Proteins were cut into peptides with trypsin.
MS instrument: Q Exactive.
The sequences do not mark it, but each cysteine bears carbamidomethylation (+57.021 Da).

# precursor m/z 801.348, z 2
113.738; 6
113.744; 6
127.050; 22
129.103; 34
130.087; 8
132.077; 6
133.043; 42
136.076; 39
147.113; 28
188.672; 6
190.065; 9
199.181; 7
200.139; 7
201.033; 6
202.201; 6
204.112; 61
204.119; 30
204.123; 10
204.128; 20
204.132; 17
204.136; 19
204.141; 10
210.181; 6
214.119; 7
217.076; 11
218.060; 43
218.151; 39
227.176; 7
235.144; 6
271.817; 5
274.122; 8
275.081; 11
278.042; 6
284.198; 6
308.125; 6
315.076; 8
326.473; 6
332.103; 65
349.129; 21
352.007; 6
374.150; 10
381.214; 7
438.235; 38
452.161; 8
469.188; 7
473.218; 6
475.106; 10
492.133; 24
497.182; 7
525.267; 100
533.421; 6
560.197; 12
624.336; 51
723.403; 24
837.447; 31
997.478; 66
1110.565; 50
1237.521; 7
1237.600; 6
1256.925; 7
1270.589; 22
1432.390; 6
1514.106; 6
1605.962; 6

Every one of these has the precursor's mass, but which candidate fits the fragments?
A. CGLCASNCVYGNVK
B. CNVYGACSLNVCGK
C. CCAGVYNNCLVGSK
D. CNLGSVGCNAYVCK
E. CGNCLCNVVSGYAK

Option E, CGNCLCNVVSGYAK. Matched fragment ions of the b and y series: 2 for A, 4 for B, 1 for C, 2 for D and 14 for E.

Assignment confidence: confident, 99%
What each peak is:
| m/z | ion |
|---|---|
| 525.27 | y5+ |
| 997.48 | y9+ |
| 332.10 | b3+ |
| 624.34 | y6+ |
| 1110.57 | y10+ |
| 218.06 | b2+ |
| 133.04 | a1+ |
| 218.15 | y2+ |
| 136.08 | Y immonium |
| 438.24 | y4+ |
| 129.10 | y1-H2O+ |
| 837.45 | y8+ |
| 147.11 | y1+ |
| 492.13 | b4+ |
| 723.40 | y7+ |
| 1270.59 | y11+ |
| 275.08 | int NC |
| 374.15 | int CNV |
| 475.11 | b4-NH3+ |
| 190.07 | a2+ |
| 274.12 | int CL |
| 130.09 | y1-NH3+ |
| 315.08 | b3-NH3+ |
| 214.12 | int NV |
| 200.14 | y2-H2O+ |
| 381.21 | y3+ |
| 308.13 | int SGY |
| 473.22 | int CNVV |